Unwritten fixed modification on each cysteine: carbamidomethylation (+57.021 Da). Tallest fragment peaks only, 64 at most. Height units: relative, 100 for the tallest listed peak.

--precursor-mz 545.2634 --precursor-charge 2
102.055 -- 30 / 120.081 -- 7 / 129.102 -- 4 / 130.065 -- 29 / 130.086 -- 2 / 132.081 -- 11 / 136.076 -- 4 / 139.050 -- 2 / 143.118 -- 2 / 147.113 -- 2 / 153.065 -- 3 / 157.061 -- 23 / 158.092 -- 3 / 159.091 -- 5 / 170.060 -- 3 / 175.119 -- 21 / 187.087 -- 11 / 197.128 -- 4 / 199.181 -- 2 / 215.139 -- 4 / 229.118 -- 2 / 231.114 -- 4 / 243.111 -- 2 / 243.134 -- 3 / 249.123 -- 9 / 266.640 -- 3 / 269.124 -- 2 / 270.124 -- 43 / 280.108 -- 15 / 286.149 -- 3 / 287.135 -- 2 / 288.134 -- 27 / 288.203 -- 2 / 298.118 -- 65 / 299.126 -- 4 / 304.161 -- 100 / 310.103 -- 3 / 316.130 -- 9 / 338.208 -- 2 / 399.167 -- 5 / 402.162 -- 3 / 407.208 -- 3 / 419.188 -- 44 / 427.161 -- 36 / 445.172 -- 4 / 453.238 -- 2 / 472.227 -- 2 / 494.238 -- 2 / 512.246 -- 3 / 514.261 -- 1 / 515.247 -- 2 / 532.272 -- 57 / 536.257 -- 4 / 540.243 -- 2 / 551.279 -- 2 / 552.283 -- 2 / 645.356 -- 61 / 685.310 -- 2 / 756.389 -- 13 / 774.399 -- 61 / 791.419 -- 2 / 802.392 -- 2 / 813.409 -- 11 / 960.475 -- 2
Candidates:
1. EWELLDER (99%)
Formula: C48H72N12O17; Error: -1.5 ppm; Intensity explained: 71%; Backbone bonds with an ion: 7 of 7; Source protein: Uncharacterized protein (AXG93_4751s1330, A0A176VHF4); Location: 685-692; Species: Marchantia polymorpha; Stretches of unproven order: none
Marked peaks: {"175.12": "y1", "304.16": "y2", "419.19": "y3", "532.27": "y4", "266.64": "y4^2+", "645.36": "y5", "774.40": "y6", "960.48": "y7", "316.13": "b2", "445.17": "b3", "158.09": "y1-17", "286.15": "y2-18", "287.14": "y2-17", "402.16": "y3-17", "514.26": "y4-18", "515.25": "y4-17", "756.39": "y6-18", "472.23": "y7-17^2+", "298.12": "b2-18", "427.16": "b3-18", "540.24": "b4-18", "102.06": "a1", "288.13": "a2", "536.26": "precursor-18^2+", "215.14": "internal-EL-28", "229.12": "internal-LD", "243.13": "internal-EL", "159.09": "W immonium"}

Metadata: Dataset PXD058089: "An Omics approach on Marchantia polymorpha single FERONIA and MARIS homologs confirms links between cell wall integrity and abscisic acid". Sample origin: Marchantia polymorpha. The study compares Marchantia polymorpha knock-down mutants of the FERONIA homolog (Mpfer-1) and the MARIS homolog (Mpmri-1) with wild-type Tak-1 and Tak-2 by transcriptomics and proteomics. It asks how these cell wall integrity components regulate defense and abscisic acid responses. Experimental condition: run type: fraction series; material: thallus with rhizoids; pooled conditions: Tak-1, Tak-2, Mpfer-1, Mpmri-1; extract: strong cation exchange fractionation; fraction: SCX fraction 7. The protease here was trypsin. Which instrument and fragmentation? Q Exactive Plus and HCD.